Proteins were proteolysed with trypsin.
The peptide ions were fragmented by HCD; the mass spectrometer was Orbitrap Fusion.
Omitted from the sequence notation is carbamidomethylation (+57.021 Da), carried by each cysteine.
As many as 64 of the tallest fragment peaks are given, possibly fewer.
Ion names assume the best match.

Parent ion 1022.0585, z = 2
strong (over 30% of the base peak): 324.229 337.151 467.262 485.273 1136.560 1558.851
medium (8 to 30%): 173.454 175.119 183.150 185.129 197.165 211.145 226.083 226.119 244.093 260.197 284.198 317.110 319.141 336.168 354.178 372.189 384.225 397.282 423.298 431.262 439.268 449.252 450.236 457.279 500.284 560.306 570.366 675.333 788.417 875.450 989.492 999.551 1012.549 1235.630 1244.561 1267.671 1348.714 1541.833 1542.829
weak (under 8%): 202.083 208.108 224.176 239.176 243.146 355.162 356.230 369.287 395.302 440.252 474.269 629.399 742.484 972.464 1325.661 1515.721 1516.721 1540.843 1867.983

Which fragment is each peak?
- 183.150: int LP-CO
- 202.083: int NS
- 211.145: int LP
- 226.083: b2-H2O
- 243.146: int NK
- 244.093: b2
- 260.197: y2
- 324.229: int LPI
- 354.178: b3-H2O
- 355.162: b3-NH3
- 356.230: y3-H2O
- 372.189: b3
- 423.298: int PIIV
- 431.262: y4
- 457.279: a4
- 467.262: b4-H2O
- 474.269: int IVFN
- 485.273: b4
- 560.306: y5
- 570.366: int PIIVF
- 675.333: y6
- 788.417: y7
- 875.450: y8
- 972.464: y9-NH3
- 989.492: y9
- 1136.560: y10
- 1235.630: y11
- 1348.714: y12
- 1540.843: y14-H2O
- 1541.833: y14-NH3
- 1558.851: y14

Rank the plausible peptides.
1. ENKLPIIVFNSLDEGNLK: very high, 99%
Likely interfering peptide: LAVIISAISEEMREPVER/2 at m/z 1021.55, with y1 175.119, b2 185.129, b3 284.198, b4 397.282, y4 500.284, b14 1542.829, b17 1867.983